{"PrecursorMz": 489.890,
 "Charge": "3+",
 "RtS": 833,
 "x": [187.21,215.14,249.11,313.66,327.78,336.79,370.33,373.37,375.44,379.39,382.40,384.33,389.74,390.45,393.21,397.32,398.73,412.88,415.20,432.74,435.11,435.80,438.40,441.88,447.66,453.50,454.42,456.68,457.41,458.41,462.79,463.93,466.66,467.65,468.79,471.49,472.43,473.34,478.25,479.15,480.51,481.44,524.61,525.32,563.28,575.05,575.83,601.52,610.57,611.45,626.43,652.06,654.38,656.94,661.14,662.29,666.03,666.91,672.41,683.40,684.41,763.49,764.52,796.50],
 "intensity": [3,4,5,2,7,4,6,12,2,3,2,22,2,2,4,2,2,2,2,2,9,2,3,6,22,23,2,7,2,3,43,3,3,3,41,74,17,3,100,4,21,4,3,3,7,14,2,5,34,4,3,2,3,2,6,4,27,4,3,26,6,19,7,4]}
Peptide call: M(ox)TATNHLGTSGM(ox)SK (very high, 99%)
Molecular formula: C57H98N18O23S2
Intensity explained: 18%
Backbone bonds with an ion: 5 of 13
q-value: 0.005
Residues the ladder does not order: M1-T2, T4-H6, G8-T9, S10-K14
Peak assignments:
610.57  y12++
683.40  y7
384.33  b7-H2O++
575.05  y11++
684.41  y7 M+1
249.11  b2
796.50  y8
525.32  y5
672.41  b6
398.73  y8++

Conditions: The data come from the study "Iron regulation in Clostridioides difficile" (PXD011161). Derived from Clostridioides difficile 050-P50-2011. The study examines how Clostridioides difficile adapts to iron limitation and what role the ferric uptake regulator Fur plays, using transcriptomics, proteomics and metabolomics. Wild type and a fur mutant were grown in minimal medium with low (0.2 µM) or high (15 µM) iron and harvested in exponential phase. Sample conditions: material: cells (cytoplasmic proteome); genotype: wild type; treatment: low iron; dose: 0.2 µM iron; time: exponential growth phase; medium: Clostridium difficile minimal medium (CDMM). Proteins were cut into peptides with trypsin. The measurements used LTQ Orbitrap Elite as the mass spectrometer and CID for fragmentation. MS2 resolution: low (0.5 m/z tolerance).